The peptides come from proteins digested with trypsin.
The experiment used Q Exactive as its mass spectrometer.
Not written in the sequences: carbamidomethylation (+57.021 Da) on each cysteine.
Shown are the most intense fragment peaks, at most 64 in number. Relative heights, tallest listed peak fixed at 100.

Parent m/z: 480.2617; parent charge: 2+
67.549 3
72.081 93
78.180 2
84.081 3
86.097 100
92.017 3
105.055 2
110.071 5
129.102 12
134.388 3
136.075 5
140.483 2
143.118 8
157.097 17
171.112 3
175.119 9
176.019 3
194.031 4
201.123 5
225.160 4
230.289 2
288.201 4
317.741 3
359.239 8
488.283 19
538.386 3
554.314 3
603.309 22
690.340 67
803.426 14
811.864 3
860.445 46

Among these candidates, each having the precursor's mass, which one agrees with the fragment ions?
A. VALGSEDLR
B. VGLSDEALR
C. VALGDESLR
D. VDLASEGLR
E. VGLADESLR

Answer B: VGLSDEALR.

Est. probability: 0.99
Assignments: immonium L/I at 86.10 | immonium V at 72.08 | y6 at 690.34 | y8 at 860.45 | y5 at 603.31 | y4 at 488.28 | b2 at 157.10 | y7 at 803.43 | a2 at 129.10 | y1 at 175.12 | int(GL-28) at 143.12 | y3 at 359.24 | int(LS) at 201.12 | y2 at 288.20 | int(GL) at 171.11